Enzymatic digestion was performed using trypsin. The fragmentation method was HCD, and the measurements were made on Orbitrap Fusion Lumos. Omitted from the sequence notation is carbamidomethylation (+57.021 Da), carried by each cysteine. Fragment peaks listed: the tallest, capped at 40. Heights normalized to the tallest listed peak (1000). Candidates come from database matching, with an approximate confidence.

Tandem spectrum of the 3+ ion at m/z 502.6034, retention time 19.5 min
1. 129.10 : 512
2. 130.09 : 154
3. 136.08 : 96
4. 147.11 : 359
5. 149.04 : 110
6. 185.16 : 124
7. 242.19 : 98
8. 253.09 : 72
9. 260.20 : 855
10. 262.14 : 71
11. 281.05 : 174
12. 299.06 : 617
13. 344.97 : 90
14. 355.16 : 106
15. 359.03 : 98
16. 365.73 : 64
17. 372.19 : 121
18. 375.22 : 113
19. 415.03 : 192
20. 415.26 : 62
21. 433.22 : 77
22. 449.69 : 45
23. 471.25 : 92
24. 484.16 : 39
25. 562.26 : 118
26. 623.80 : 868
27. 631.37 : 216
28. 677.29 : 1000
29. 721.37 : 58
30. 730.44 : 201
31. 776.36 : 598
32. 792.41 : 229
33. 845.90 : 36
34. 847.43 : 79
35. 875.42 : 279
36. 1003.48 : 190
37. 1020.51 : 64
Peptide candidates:
- RFEEDVVQKDIK (firm, 99%)
PTMs: none
Chemical formula: C66H108N18O22
Mass error: -0.1 ppm
Share of listed intensity explained: 73%
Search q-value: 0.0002
Order not fixed by the main ion series: R1-E3
Annotation: 129.10: y1-H2O, 130.09: y1-NH3, 147.11: y1, 242.19: y2-H2O, 260.20: y2, 365.73: y6 2+, 372.19: internal QKD, 375.22: y3, 415.26: y7 2+, 433.22: b3, 471.25: internal VQKD, 562.26: b4, 623.80: b10 2+, 631.37: y5, 677.29: b5, 730.44: y6, 776.36: b6, 847.43: a7, 875.42: b7, 1003.48: b8